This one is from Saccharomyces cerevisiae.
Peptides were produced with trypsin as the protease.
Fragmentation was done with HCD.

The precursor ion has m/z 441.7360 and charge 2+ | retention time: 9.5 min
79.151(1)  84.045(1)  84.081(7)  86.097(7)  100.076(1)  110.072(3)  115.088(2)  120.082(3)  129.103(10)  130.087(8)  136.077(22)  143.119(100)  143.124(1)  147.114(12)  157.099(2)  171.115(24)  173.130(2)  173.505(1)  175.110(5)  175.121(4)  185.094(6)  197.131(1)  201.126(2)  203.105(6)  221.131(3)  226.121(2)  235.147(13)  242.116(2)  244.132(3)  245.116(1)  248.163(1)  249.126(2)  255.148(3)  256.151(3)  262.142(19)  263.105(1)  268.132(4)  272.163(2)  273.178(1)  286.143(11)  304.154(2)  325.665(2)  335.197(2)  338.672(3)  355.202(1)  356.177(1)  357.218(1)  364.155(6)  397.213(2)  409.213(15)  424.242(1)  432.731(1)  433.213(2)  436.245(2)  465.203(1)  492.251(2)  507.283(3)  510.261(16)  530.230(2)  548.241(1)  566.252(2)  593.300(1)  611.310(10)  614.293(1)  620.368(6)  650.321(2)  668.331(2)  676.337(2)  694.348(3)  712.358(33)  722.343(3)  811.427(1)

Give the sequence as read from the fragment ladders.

The neutral mass of the precursor (m/z 441.7360, 2+) is 881.457 Da.

From the C-terminus, the y series, with water plus one proton (19.018) as its origin:
y1 147.114: +128.096 = K
y2 262.142: +115.028 = D
y3 409.213: +147.071 = F
y4 510.261: +101.048 = T
y5 611.310: +101.049 = T
y6 712.358: +101.048 = T
y7 811.427: +99.069 = V
Going from the last y ion to the whole peptide (MH+): 71.04 = A

b ions read from the N-terminal end; the starting point is a proton (1.007):
b2 171.115: +170.108 = maybe A + V, or G + L/I; order not shown
b3 272.163: +101.048 = T

Calculated mass 881.449 Da; matched peptide AVTTTFDK.

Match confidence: very strong
Annotated peaks: 84.081 -> imm K-NH3, 120.082 -> imm F, 129.103 -> y1-H2O, 130.087 -> y1-NH3, 143.119 -> a2, 147.114 -> y1, 171.115 -> b2, 173.130 -> internal-VT-CO, 175.110 -> internal-TT-CO, 185.094 -> internal-TT-H2O, 201.126 -> internal-VT, 203.105 -> internal-TT, 221.131 -> internal-TF-CO, 244.132 -> y2-H2O, 245.116 -> y2-NH3, 249.126 -> internal-TF, 262.142 -> y2, 263.105 -> internal-FD, 272.163 -> b3, 286.143 -> internal-TTT-H2O, 304.154 -> internal-TTT, 355.202 -> b4-H2O, 364.155 -> internal-TFD, 397.213 -> y7-H2O 2+, 409.213 -> y3, 432.731 -> parent-H2O 2+, 465.203 -> internal-TTFD, 492.251 -> y4-H2O, 510.261 -> y4, 593.300 -> y5-H2O, 611.310 -> y5, 694.348 -> y6-H2O, 712.358 -> y6, 811.427 -> y7
Probable second peptide in the scan: YVIATSTK [z=2] - 248.163 -> y2, 335.197 -> y3, 436.245 -> y4, 507.283 -> y5, 620.368 -> y6